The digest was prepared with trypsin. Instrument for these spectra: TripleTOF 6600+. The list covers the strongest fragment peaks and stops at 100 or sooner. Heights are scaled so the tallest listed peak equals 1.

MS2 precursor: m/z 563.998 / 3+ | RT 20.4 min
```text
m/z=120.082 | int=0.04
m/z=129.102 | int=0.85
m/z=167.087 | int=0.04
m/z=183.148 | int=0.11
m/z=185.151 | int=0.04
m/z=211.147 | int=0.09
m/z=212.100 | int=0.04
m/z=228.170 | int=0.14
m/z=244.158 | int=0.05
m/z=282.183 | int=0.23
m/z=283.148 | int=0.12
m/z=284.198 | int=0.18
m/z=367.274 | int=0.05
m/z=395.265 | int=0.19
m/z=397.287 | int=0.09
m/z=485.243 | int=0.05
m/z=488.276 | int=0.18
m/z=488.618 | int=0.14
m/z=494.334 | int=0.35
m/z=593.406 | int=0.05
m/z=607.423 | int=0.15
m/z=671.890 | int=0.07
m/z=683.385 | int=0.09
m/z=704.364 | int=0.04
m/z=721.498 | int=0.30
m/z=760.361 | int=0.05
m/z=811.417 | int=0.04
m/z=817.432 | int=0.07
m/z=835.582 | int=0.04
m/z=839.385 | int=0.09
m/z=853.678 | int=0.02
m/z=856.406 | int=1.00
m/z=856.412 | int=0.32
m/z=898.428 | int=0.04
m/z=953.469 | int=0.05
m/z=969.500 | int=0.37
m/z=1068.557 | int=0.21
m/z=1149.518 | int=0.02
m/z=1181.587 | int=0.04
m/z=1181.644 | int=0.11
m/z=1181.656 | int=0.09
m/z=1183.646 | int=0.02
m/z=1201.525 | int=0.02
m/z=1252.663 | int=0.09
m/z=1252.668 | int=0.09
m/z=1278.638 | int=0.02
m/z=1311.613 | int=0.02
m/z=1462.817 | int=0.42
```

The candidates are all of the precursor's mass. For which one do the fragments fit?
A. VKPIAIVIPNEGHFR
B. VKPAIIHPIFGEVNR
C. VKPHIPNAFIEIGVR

Option A.

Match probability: 99%
Fragment annotation: y7 (856.406) | y8 2+ (485.243) | y9 (1068.557) | y10 (1181.644) | y11 (1252.668) | y12 2+ (683.385) | y13 (1462.817) | y13 3+ (488.276) | b2 (228.170) | b7 (721.498) | y7-NH3 (839.385) | internal PIA (282.183) | internal AIV (284.198) | internal PIAI (395.265) | internal PIAIV (494.334) | F immonium (120.082)